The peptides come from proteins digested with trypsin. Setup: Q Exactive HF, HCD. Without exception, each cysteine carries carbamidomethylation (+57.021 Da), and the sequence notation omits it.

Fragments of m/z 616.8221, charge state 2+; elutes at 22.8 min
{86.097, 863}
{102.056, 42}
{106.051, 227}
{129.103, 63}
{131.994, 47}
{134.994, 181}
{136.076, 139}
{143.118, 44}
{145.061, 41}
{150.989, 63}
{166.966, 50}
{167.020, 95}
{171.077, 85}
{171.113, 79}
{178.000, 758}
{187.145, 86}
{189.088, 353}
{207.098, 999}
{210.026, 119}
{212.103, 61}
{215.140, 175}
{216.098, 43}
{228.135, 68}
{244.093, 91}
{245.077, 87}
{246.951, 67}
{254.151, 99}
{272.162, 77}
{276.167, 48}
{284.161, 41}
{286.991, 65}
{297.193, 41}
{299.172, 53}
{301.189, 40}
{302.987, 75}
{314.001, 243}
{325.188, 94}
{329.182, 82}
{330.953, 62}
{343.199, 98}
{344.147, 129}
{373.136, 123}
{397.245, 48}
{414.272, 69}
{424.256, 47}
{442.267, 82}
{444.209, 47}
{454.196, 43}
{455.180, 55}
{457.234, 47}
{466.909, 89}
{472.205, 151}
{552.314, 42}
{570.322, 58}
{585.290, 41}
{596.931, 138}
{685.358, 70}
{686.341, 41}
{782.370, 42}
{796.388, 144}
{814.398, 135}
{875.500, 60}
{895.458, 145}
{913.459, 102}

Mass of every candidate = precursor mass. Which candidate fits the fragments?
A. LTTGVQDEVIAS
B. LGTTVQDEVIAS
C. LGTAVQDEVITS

Answer: C
Totals of matched b and y ions: 2 for A, 3 for B and 10 for C.

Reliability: 99%
Matched peaks: immonium L/I at 86.097, immonium E at 102.056, y1 at 106.051, a2 at 143.118, b2 at 171.113, internal-IT-CO at 187.145, y2-H2O at 189.088, y2 at 207.098, internal-IT at 215.140, internal-QD-CO at 216.098, internal-VQ at 228.135, internal-QD at 244.093, internal-DE at 245.077, b3-H2O at 254.151, b3 at 272.162, internal-AVQ at 299.172, b4-H2O at 325.188, internal-GTAV at 329.182, b4 at 343.199, internal-DEV at 344.147, internal-QDE at 373.136, a5 at 414.272, b5-H2O at 424.256, b5 at 442.267, internal-DEVI at 457.234, internal-VQDE at 472.205, b6-H2O at 552.314, b6 at 570.322, b7 at 685.358, b8-H2O at 796.388, b8 at 814.398, b9-H2O at 895.458, b9 at 913.459